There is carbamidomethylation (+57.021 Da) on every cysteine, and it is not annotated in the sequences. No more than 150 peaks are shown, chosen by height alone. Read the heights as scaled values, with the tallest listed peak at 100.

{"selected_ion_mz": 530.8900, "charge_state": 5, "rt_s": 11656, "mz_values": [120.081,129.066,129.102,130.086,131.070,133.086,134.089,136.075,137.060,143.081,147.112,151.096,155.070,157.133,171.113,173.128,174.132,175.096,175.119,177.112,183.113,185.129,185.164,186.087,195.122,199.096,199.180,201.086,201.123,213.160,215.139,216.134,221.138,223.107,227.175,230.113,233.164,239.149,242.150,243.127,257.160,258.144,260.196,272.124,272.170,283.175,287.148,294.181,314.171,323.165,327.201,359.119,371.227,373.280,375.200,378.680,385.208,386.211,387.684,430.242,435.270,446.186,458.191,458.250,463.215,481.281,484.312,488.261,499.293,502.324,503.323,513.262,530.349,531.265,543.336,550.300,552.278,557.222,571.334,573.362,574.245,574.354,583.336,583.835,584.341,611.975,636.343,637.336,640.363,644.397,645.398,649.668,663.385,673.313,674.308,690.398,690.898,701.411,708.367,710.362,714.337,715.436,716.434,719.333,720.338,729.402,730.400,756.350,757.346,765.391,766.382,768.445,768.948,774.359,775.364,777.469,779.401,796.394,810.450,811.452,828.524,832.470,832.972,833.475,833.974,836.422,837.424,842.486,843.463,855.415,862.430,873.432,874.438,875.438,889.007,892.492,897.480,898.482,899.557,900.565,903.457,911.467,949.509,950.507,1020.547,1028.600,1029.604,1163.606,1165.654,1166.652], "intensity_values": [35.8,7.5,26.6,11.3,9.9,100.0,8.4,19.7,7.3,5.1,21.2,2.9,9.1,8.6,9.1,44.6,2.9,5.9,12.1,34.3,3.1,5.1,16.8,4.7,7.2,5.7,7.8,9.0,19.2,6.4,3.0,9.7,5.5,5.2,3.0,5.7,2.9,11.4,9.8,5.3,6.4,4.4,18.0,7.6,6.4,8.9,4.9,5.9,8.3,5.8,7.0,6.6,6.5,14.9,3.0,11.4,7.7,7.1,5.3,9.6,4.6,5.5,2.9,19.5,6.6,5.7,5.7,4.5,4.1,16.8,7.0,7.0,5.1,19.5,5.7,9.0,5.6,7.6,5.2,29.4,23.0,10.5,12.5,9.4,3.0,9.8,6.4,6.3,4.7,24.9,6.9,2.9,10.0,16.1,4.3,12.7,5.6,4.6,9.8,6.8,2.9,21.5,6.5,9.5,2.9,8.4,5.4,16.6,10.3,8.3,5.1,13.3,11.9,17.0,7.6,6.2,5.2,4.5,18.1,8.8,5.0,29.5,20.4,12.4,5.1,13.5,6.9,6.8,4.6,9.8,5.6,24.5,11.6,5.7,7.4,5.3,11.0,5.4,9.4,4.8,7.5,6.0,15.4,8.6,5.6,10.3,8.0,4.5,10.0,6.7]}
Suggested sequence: SKDDQVTVIGAGVTLHEALAAAELLK at M+1
ID confidence: 90%
Also possible: none found
Mods: none
Elemental formula: C116H197N31O39
Intensity explained: 43%
Protein match: Transketolase (TKT, P29401)
Position in protein: 498-523
Stretches of unproven order: S1-K2, G10-A11, G12-V13, T14-L15
Assignments:
  129.10 y1-H2O+
  130.09 y1-NH3+
  147.11 y1+
  186.09 int(GAG)
  216.13 b2+
  242.15 int(IGA)
  258.14 int(GVT)
  260.20 y2+
  272.12 int(AAE)
  314.17 int(EAL)
  327.20 int(ALAA)
  359.12 int(DDQ)
  371.23 int(TVIG)
  373.28 y3+
  378.68 b7-H2O++
  385.21 int(EALA)
  387.68 b7++
  446.19 b4+
  458.19 int(DDQV)
  484.31 y4-H2O+
  502.32 y4+
  513.26 b10-H2O++
  557.22 b5-NH3+
  573.36 y5+
  574.25 b5+
  583.34 y11++
  583.84 y11++ iso1
  584.34 y11++ iso2
  644.40 y6+
  645.40 y6+ iso1
  673.31 b6+
  690.40 y13++
  690.90 y13++ iso1
  715.44 y7+
  716.43 y7+ iso1
  756.35 b7-H2O+
  768.45 y15++
  768.95 y15++ iso1
  774.36 b7+
  775.36 b7+ iso1
  828.52 y8+
  832.47 y17++
  832.97 y17++ iso1
  833.48 y17++ iso2
  833.97 y17++ iso3
  855.42 b8-H2O+
  873.43 b8+
  874.44 b8+ iso1
  875.44 b8+ iso2
  889.01 y18++
  899.56 y9+
  900.57 y9+ iso1
  911.47 b18++
  1028.60 y10+
  1029.60 y10+ iso1
  1165.65 y11+
  1166.65 y11+ iso1

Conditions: Sampled organism(s): Homo sapiens. Conditions of this sample: run type: fraction series; strain: HEK293; material: cells; dose: 250 µg peptide; fraction: 04. The digest was prepared with trypsin. Fragmentation: HCD.